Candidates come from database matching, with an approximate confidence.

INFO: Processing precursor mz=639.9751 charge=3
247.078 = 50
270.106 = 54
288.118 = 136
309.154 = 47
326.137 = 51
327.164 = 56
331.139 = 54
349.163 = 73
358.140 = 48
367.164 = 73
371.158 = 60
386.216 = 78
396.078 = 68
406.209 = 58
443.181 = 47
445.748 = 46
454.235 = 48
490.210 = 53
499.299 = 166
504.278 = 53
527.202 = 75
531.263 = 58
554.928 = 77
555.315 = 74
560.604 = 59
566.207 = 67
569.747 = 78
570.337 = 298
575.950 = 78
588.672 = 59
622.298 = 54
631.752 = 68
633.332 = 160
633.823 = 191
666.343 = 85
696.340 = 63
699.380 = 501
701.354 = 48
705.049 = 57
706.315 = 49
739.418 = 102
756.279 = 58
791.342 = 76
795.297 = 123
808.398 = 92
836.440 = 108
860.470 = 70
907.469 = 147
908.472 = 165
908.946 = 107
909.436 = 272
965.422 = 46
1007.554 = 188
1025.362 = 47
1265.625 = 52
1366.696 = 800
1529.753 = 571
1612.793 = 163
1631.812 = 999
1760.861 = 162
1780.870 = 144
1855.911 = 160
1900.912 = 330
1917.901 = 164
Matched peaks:
- 1366.696: y(12)
- 1529.753: y(13)
- 699.380: y(6)
- 570.337: y(5)
- 499.299: y(4)
- 908.472: y(8)+i
- 1612.793: y(14)-H2O
- 633.332: y(11)^2
- 907.469: y(8)
- 288.118: b(3)
- 795.297: b(7)-H2O
- 836.440: y(7)
- 908.946: y(16)^2
- 386.216: y(3)
- 371.158: b(4)-H2O
- 270.106: b(3)-H2O
- 1265.625: y(11)
- 454.235: y(8)^2
Proposed peptide: TGETYTC(+57.02)VVAHEALPNR
Confidence: firm
Monoisotopic mass: 1916.9051 Da; Bond coverage: 11 of 16; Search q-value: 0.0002; Protein: Immunoglobulin heavy constant mu (IGHM, P01871); Protein's organism: Homo sapiens; Observed mass: 1916.903 Da; Cleavage: one end was not made by the enzyme

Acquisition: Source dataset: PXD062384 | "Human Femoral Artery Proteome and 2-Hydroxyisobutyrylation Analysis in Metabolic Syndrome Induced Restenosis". Sample origin: Homo sapiens. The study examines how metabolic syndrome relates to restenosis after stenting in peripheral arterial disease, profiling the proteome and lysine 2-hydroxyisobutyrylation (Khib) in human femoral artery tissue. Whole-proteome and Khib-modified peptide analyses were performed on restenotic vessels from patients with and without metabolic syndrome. Proteins were cut into peptides with trypsin. Analysis was carried out on timsTOF Pro. Peaks come from MaxQuant's processed lists, in which most multiply charged fragments are given as 1+.